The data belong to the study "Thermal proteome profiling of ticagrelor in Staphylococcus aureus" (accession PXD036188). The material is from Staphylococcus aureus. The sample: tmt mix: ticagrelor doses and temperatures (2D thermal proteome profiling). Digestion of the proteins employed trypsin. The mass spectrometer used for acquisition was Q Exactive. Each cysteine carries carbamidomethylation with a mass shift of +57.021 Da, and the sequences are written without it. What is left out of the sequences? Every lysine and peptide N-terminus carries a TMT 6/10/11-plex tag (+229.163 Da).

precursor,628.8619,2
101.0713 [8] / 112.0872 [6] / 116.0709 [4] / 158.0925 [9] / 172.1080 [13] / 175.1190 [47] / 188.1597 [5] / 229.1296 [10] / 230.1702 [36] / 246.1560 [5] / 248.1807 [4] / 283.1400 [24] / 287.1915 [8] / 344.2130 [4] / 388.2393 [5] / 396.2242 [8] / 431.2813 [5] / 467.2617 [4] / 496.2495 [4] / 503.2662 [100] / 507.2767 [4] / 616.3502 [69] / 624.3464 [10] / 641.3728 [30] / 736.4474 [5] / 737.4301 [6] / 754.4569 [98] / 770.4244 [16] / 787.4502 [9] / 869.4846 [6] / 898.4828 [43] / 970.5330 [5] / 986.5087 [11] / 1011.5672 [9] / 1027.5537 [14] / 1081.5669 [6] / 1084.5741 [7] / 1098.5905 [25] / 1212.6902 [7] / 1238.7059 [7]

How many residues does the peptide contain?
Number of residues: 10.

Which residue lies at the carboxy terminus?
R = arginine.

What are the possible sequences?
GTDLPGQIAR
ID confidence: 99%

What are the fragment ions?
imm. Q (101.0713) | imm. R-NH3 (112.0872) | y1-NH3 (158.0925) | y1 (175.1190) | y2-NH3 (229.1296) | tag ion (230.1702) | y2 (246.1560) | int PGQ (283.1400) | b1 (287.1915) | b2 (388.2393) | int LPGQ (396.2242) | int PGQIA (467.2617) | b3 (503.2662) | b4 (616.3502) | y6-NH3 (624.3464) | y6 (641.3728) | y7-NH3 (737.4301) | y7 (754.4569) | b6 (770.4244) | y8 (869.4846) | b7 (898.4828) | y9 (970.5330) | b8 (1011.5672)

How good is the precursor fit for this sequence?
A theoretical m/z of 628.8616 puts the error at +0.4 ppm.

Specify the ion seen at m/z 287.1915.
The peak at m/z 287.1915 is b1: the first residue (G), charge 1+.